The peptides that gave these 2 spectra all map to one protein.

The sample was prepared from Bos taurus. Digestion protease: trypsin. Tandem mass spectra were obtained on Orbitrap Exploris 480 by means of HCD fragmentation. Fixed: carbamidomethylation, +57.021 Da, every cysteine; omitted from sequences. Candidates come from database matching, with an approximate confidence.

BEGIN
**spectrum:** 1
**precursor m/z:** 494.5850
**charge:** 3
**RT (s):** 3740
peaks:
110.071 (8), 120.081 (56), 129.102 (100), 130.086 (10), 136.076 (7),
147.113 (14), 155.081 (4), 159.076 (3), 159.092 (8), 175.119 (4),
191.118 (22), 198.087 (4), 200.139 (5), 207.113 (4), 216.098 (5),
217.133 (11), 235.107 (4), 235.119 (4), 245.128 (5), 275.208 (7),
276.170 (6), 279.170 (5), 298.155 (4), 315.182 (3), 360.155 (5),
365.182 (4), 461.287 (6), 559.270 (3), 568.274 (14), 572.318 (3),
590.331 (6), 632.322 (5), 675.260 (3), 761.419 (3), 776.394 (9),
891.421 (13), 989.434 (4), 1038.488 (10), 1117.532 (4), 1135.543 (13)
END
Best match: AFKPFDGEEWKK
ID confidence: 99%
Peaks accounted for: immonium F 120.081, y1-H2O 129.102, y1-NH3 130.086, y1 147.113, immonium W 159.092, a2 191.118, int(PF-CO) 217.133, int(PF) 245.128, y2 275.208, int(FK) 276.170, int(WK) 315.182, int(PFD) 360.155, y3 461.287, y9-H2O 2+ 559.270, y9 2+ 568.274, y4-H2O 572.318, y4 590.331, y10 2+ 632.322, int(PFDGEE) 675.260, y6 776.394, y7 891.421, y8 1038.488, y9-H2O 1117.532, y9 1135.543

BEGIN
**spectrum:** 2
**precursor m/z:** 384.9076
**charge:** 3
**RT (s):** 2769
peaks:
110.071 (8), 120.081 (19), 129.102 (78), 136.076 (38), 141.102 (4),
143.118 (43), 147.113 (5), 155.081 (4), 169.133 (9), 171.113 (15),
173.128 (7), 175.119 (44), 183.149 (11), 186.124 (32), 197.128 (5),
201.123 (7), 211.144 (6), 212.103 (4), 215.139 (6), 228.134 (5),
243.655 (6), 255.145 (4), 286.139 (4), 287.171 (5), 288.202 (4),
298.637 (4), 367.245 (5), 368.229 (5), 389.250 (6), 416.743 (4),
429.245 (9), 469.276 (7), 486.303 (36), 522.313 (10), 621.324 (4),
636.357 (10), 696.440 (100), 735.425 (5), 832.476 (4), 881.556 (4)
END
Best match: VATGKPIPTIR
ID confidence: 99%
Peaks accounted for: a2 143.118, b2 171.113, y1 175.119, int(PI-CO) 183.149, y3-H2O 2+ 186.124, int(TI-H2O) 197.128, int(PI) 211.144, int(TI) 215.139, y4 2+ 243.655, int(TGK) 287.171, y2 288.202, y3 389.250, y4-NH3 469.276, y4 486.303, y6 696.440, y8 881.556

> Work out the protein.
Contactin-1 (CNTN1, Q28106).

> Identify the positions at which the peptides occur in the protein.
VATGKPIPTIR (353-363), AFKPFDGEEWKK (745-756).

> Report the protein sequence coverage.
covered=23; length=1018 residues; coverage=2%